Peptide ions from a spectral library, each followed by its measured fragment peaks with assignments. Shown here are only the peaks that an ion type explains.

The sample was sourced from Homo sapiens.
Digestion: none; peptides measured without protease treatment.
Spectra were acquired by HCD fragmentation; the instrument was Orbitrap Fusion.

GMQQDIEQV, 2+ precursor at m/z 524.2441
84.044: 81.26 "imm E-18", 86.096: 80.43 "imm L/I"
101.071: 55.10 "imm Q", 102.055: 64.90 "imm E"
118.086: 100.00 "y(1)", 161.074: 24.23 "a(2)"
189.069: 16.86 "b(2)", 228.135: 34.51 "y(2)-18"
229.119: 75.93 "y(2)-17", 246.145: 30.28 "y(2)"
317.128: 19.81 "b(3)", 357.177: 17.45 "y(3)-18"
358.161: 23.62 "y(3)-17", 375.188: 35.08 "y(3)"
445.187: 21.42 "b(4)", 560.214: 22.43 "b(5)"
603.299: 13.20 "y(5)", 656.273: 11.95 "b(6)-17"
673.298: 57.23 "b(6)", 802.340: 32.06 "b(7)"
930.397: 32.06 "b(8)"
Assignment confidence: 99%

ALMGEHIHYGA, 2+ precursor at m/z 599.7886
86.096: 57.04 "imm L/I", 104.053: 29.61 "imm M"
110.071: 50.27 "imm H", 136.076: 53.86 "imm Y"
147.076: 5.42 "y(2)", 157.134: 100.00 "a(2)"
185.129: 52.37 "b(2)", 221.092: 15.37 "YG internal"
223.156: 7.60 "HI-28 internal", 251.151: 16.46 "HI internal"
267.110: 6.11 "EH internal", 273.135: 18.96 "HY-28 internal"
301.130: 24.32 "HY internal", 306.120: 7.90 "GEH-18 internal"
310.140: 21.64 "y(3)", 324.131: 31.18 "GEH internal"
437.215: 12.65 "GEHI internal", 442.208: 11.57 "y(8)^2"
445.222: 9.99 "b(8)^2", 447.199: 50.24 "y(4)"
455.171: 20.92 "MGEH internal", 507.727: 36.33 "y(9)^2"
526.753: 14.03 "b(9)^2", 555.264: 8.85 "b(10)^2"
560.284: 7.34 "y(5)", 564.270: 11.96 "y(10)^2"
590.783: 5.35 "precursor-18^2", 591.282: 5.72 "precursor-18^2 13C"
611.296: 5.34 "a(6)", 639.293: 16.15 "b(6)"
697.342: 19.76 "y(6)", 724.382: 4.41 "a(7)"
752.377: 11.87 "b(7)", 826.381: 6.15 "y(7)"
861.440: 9.05 "a(8)", 883.405: 45.98 "y(8)"
889.435: 30.25 "b(8)", 1014.446: 54.32 "y(9)"
Assignment confidence: 99%

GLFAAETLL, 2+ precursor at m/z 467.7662
84.044: 1.75 "imm E-18", 86.096: 100.00 "imm L/I"
120.080: 38.45 "imm F", 132.102: 45.61 "y(1)"
143.081: 3.60 "AA internal", 143.117: 23.07 "a(2)"
171.113: 9.66 "b(2)", 187.144: 5.73 "TL-28 internal"
191.117: 2.77 "FA-28 internal", 197.128: 2.19 "TL-18 internal"
201.087: 3.19 "AE internal", 215.139: 5.94 "TL internal"
219.112: 5.38 "FA internal", 245.186: 6.12 "y(2)"
272.124: 2.03 "AAE internal", 284.124: 3.82 "AET-18 internal"
290.149: 1.74 "FAA internal", 302.134: 2.40 "AET internal"
318.181: 9.28 "b(3)", 346.233: 5.69 "y(3)"
389.218: 5.78 "b(4)", 419.193: 1.76 "FAAE internal"
432.261: 2.86 "a(5)", 460.256: 6.27 "b(5)"
475.276: 5.14 "y(4)", 546.314: 2.40 "y(5)"
561.304: 2.01 "a(6)", 589.298: 7.91 "b(6)"
617.350: 2.30 "y(6)", 672.336: 7.09 "b(7)-18"
690.345: 11.85 "b(7)", 746.408: 1.84 "y(7)-18"
764.418: 4.25 "y(7)", 785.419: 14.67 "b(8)-18"
803.429: 9.55 "b(8)"
Assignment confidence: 99%

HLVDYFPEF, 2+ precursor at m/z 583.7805
84.044: 5.34 "imm E-18", 86.096: 24.61 "imm L/I"
110.071: 24.10 "imm H", 120.081: 48.58 "imm F"
136.076: 18.09 "imm Y", 166.086: 21.26 "y(1)"
199.108: 17.25 "PE-28 internal", 223.155: 13.83 "a(2)"
227.103: 29.74 "PE internal", 251.150: 14.40 "b(2)"
277.119: 7.84 "y(2)-18", 332.208: 7.08 "b(3)-18"
350.218: 4.10 "b(3)", 374.172: 5.13 "y(3)-18"
392.182: 57.03 "y(3)", 436.720: 4.87 "b(7)^2"
465.246: 10.82 "b(4)", 501.241: 7.25 "b(8)^2"
600.314: 4.27 "a(5)", 628.310: 25.83 "b(5)"
747.383: 10.68 "a(6)", 775.378: 100.00 "b(6)"
1001.473: 26.95 "b(8)"
Assignment confidence: 99%